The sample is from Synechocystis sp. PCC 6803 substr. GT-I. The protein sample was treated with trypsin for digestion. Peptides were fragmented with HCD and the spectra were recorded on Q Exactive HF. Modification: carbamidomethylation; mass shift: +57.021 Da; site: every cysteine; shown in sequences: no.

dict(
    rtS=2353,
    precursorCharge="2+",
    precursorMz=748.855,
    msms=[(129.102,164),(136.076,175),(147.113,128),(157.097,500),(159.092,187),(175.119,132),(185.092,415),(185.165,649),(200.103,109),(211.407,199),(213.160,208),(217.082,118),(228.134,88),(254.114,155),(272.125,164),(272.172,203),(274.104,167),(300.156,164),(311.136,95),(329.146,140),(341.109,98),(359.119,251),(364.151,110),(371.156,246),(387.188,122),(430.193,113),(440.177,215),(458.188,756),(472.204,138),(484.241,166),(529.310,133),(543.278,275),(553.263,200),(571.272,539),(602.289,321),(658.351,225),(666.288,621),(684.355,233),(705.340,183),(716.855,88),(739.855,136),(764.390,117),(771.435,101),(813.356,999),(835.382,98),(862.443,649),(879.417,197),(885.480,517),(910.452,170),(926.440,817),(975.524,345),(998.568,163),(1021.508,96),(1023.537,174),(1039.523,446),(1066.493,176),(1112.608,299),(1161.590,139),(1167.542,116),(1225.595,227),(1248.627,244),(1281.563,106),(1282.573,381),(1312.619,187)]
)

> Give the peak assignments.
y1 = 175.119 | y6 = 666.288 | y7 = 813.356 | y8 = 926.440 | y9 = 1039.523 | y11 = 1225.595 | y12 = 1312.619 | y13^2 = 705.340 | b2 = 185.092 | b3 = 272.125 | b4 = 329.146 | b5 = 458.188 | b6 = 571.272 | b7 = 684.355 | y6-64 = 602.289 | y8-64 = 862.443 | y9-64 = 975.524 | y9-18 = 1021.508 | y11-64 = 1161.590 | y12-64 = 1248.627 | b3-18 = 254.114 | b4-18 = 311.136 | b5-18 = 440.177 | b6-18 = 553.263 | a2 = 157.097 | a5 = 430.193 | a6 = 543.278 | parent-64^2 = 716.855 | parent-18^2 = 739.855 | internal SGE = 274.104 | internal GEI = 300.156 | internal PSGE = 371.156 | internal SGEI = 387.188 | internal PSGEI = 484.241

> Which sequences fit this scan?
SPSGEIIFGGETM(+15.99)R
Certainty: secure, 99%

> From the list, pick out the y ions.
y1, y6, y7, y8, y9, y11, y12 and y13.

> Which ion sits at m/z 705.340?
At m/z 705.340 the ion is y13^2, which denotes the last 13 residues (PSGEIIFGGETMR), charge 2+.

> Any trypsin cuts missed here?
None present.